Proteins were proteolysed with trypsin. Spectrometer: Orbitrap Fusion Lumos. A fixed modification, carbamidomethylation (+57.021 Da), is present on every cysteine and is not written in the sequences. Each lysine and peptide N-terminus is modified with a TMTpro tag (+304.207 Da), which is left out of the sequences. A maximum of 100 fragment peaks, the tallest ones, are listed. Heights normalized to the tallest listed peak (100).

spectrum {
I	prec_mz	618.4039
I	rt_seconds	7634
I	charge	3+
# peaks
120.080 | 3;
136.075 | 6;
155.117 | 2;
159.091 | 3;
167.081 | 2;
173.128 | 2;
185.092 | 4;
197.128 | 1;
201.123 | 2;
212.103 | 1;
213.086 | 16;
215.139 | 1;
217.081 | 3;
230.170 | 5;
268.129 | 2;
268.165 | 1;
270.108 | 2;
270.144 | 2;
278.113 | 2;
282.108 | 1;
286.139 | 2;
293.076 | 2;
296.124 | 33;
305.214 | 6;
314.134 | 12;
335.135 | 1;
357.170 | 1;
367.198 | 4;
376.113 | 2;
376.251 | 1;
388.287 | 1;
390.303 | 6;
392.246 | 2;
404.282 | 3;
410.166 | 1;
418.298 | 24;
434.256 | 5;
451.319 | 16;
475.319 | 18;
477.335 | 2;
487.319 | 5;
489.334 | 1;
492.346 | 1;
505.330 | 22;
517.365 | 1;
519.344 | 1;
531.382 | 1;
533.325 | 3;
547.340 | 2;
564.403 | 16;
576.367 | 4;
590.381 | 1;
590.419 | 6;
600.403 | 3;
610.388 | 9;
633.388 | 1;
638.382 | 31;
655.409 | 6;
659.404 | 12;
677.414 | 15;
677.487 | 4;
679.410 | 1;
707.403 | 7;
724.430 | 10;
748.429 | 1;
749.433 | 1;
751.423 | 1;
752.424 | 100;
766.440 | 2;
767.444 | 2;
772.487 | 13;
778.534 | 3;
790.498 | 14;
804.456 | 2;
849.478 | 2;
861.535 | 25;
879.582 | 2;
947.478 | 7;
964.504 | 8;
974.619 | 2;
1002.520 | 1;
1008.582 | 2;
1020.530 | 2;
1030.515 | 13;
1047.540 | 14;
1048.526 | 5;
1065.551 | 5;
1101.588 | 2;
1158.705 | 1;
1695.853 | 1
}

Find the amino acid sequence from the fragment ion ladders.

With a charge of 3+, the precursor at m/z 618.4039 amounts to 1852.190 Da as a neutral molecule.

The y ladder begins at 19.018 (water plus a proton) and is read from the C-terminus:
y1 451.319: +432.301 = K(+304.21)
y2 564.403: +113.084 = L/I
y3 677.487: +113.084 = L/I
y4 778.534: +101.047 = T
y5 879.582: +101.048 = T
From the last y ion to the whole peptide (MH+): 973.62 = residues not identified by this step

b-ion ladder, read starting at the N-terminus, from a single proton (1.007):
b1 392.246: +391.239 = S with the terminal +304.21
b2 505.330: +113.084 = L/I
b3 576.367: +71.037 = A
b4 677.414: +101.047 = T
b5 790.498: +113.084 = L/I
b6 861.535: +71.037 = A
b7 974.619: +113.084 = L/I

SIATLAITTLLK is the matched peptide, and its calculated mass is 1852.189 Da. The steps do not tell L from I, so the letters chosen there are not shown by the ladders.

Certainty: near certain, 99%
Matched peaks: b6 = 861.535, b2 = 505.330, y1 = 451.319, y2 = 564.403, b4 = 677.414, b5 = 790.498, b5-H2O = 772.487, b4-H2O = 659.404, whole tag = 305.214, b2-H2O = 487.319, b3 = 576.367, y3 = 677.487, y4 = 778.534, y5 = 879.582, b1 = 392.246, a2 = 477.335, b7 = 974.619, b9-H2O = 1158.705